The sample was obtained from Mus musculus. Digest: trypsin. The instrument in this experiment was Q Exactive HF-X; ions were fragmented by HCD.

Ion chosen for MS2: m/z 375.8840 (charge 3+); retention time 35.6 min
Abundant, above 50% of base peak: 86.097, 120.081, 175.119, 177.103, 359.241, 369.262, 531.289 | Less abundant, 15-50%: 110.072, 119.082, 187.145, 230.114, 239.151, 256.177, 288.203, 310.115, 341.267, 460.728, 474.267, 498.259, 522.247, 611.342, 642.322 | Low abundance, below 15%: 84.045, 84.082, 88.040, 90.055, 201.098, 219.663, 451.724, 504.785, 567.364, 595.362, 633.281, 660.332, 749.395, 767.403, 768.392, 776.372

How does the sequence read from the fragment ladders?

The precursor sits at m/z 375.8840 with charge 3+, so the neutral mass is 1124.630 Da.

Stepping through the y ions from the C-terminus, beginning from water plus a proton (19.018):
y1 175.119: +156.101 = R
y2 288.203: +113.084 = L/I
y3 359.241: +71.038 = A
y4 474.267: +115.026 = D
y5 531.289: +57.022 = G
y6 660.332: +129.043 = E
Beyond the last y ion, up to the whole peptide (MH+): 465.31 = a stretch of undetermined residues

From the N-terminus, the b series, with one proton (1.007) as its origin:
b2 256.177: +255.170 = a gap (could be R + V, in either order)
b3 369.262: +113.085 = L/I
b5 595.362: +226.100 = a gap (could be E + P, in either order)
b7 767.403: +172.041 = a gap (could be D + G, in either order)
Delta mass, final b ion to full peptide (MH+ minus water): 340.22 = a stretch of undetermined residues

Between the cleavages of b 369.262 and y 660.332, by the precursor mass: 97.05 = P

That gives (255.170 Da)LPEGDALR; these steps do not settle the rest. Read L as L or I.

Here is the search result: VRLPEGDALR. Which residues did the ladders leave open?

255.170 Da is VR, whose residues add up to 255.170.
Total: 1124.630 Da calculated, 1124.630 Da from the precursor.

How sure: secure
Assignments: y1 = 175.12, y2 = 288.20, y3 = 359.24, y4 = 474.27, y5 = 531.29, y6 = 660.33, b2 = 256.18, b3 = 369.26, b5 = 595.36, b7 = 767.40, y6-H2O = 642.32, y9-H2O^2+ = 504.79, b2-NH3 = 239.15, b7-H2O = 749.40, a3 = 341.27, a5 = 567.36, imm E-H2O = 84.05, imm L/I = 86.10, imm D = 88.04